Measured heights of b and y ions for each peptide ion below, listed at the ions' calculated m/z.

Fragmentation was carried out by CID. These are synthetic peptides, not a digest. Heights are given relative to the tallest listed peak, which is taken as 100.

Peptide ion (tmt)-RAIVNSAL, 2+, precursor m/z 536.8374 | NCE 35
(203.139 4) <y2>
(335.234 4) <b4^2>
(386.271 5) <b1>
(392.256 16) <b5^2>
(404.214 3) <y4>
(435.772 66) <b6^2>
(457.308 60) <b2>
(471.290 100) <b7^2>
(503.282 3) <y5>
(570.393 6) <b3>
(669.461 11) <b4>
(783.504 11) <b5>
(870.536 9) <b6>
(941.573 9) <b7>

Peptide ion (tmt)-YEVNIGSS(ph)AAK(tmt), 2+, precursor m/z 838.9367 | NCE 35
(376.276 70) <y1>
(386.694 2) <y5^2>
(393.234 32) <b1>
(415.205 2) <y6^2>
(447.313 30) <y2>
(471.747 1) <y7^2>
(518.350 100) <y3>
(522.276 75) <b2>
(578.302 3) <y9^2>
(621.345 70) <b3>
(685.348 10) <y4>
(735.387 84) <b4>
(772.380 85) <y5>
(829.402 34) <y6>
(848.472 95) <b5>
(905.493 36) <b6>
(942.486 21) <y7>
(992.525 25) <b7>
(1056.529 29) <y8>
(1155.597 27) <y9>
(1230.561 4) <b9>
(1284.640 9) <y10>
(1301.598 29) <b10>

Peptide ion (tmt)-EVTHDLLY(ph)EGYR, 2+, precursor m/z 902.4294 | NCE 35
(338.182 3) <y2>
(359.213 21) <b1>
(395.204 20) <y3>
(458.281 20) <b2>
(462.753 5) <b6^2>
(519.295 3) <b7^2>
(524.246 7) <y4>
(559.329 18) <b3>
(623.269 1) <y9^2>
(640.810 7) <b8^2>
(673.792 2) <y10^2>
(696.388 13) <b4>
(705.331 7) <b9^2>
(723.327 3) <y11^2>
(733.842 10) <b10^2>
(767.276 21) <y5>
(811.415 100) <b5>
(815.374 4) <b11^2>
(880.360 28) <y6>
(924.499 12) <b6>
(993.444 99) <y7>
(1037.583 19) <b7>
(1108.471 25) <y8>
(1245.530 20) <y9>
(1280.613 8) <b8>
(1346.578 24) <y10>
(1409.655 20) <b9>
(1445.646 13) <y11>
(1466.677 3) <b10>
(1629.740 8) <b11>

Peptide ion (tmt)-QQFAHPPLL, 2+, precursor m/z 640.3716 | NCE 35
(245.186 1) <y2>
(342.239 8) <y3>
(358.229 1) <b1>
(421.230 13) <b5^2>
(439.292 95) <y4>
(469.756 5) <b6^2>
(486.287 2) <b2>
(518.282 1) <b7^2>
(574.824 25) <b8^2>
(576.350 3) <y5>
(633.356 3) <b3>
(704.393 19) <b4>
(841.452 100) <b5>
(938.505 1) <b6>

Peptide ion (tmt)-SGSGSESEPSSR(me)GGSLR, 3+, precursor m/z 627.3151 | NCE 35
(175.119 4) <y1>
(317.202 2) <b1>
(374.224 3) <b2>
(375.235 2) <y3>
(432.257 3) <y4>
(461.256 3) <b3>
(465.759 100) <y9^2>
(489.278 16) <y5>
(518.277 7) <b4>
(530.281 2) <y10^2>
(573.797 24) <y11^2>
(605.309 13) <b5>
(638.318 2) <y12^2>
(681.834 2) <y13^2>
(696.334 5) <b12^2>
(710.345 5) <y14^2>
(724.844 1) <b13^2>
(734.352 26) <b6>
(753.355 3) <b14^2>
(782.372 12) <y16^2>
(796.871 15) <b15^2>
(821.384 13) <b7>
(853.413 28) <b16^2>
(930.512 2) <y9>
(950.426 51) <b8>